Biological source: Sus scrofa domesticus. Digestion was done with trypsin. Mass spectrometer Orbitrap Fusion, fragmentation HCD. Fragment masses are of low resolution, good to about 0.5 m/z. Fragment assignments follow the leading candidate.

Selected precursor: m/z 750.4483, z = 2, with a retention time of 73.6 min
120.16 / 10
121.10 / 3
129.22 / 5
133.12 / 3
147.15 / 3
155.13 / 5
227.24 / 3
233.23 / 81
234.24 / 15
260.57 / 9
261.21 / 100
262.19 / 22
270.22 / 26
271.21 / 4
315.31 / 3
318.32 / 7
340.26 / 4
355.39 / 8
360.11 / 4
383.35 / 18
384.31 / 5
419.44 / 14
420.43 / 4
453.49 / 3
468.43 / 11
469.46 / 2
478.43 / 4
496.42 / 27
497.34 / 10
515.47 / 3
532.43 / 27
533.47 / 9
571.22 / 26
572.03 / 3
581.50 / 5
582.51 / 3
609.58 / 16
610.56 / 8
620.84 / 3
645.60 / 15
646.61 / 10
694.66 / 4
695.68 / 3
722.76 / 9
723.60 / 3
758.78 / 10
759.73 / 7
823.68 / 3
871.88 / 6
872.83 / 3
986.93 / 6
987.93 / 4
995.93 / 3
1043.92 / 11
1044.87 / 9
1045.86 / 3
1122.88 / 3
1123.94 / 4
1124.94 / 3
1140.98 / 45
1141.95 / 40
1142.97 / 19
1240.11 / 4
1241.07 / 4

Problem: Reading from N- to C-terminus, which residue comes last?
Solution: It is lysine (K).

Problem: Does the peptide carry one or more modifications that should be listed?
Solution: Modifications to report: none.

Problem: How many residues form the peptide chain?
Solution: 14 amino acid residues.

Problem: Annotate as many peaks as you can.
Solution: y(1)+ +K 147.15; y(3)+ +GN 318.32; y(4)+ +T 419.44; y(5)+ +L 532.43; y(6)+ +I 645.60; y(7)+ +L 758.78; y(8)+ +L 871.88; y(9)+ +D 986.93; y(10)+ +G 1043.92; y(11)+ +P 1140.98; y(11)++ 571.22; y(1)-H2O+ 129.22; y(5)-NH3+ 515.47; y(11)-H2O+ 1122.88; y(11)-NH3+ 1123.94; b(5)-H2O+ 496.42; a(2)+ 233.23; y(2)+ or b(2)+ 261.21; y(4)+ isotope 420.43; b(5)-H2O+ isotope 497.34; y(5)+ isotope 533.47; y(8)+ isotope 872.83; y(9)+ isotope 987.93; y(10)+ isotope 1044.87; y(11)-NH3+ isotope 1124.94; y(11)+ isotope 1141.95

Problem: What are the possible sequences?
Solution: FLVPGDLLILTGNK [very strong]

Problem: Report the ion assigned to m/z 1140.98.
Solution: What appears at m/z 1140.98 is y(11)+, namely the last 11 residues (PGDLLILTGNK), charge 1+.

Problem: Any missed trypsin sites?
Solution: No, none.

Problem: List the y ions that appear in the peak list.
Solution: y1, y3, y4, y5, y6, y7, y8, y9, y10 and y11.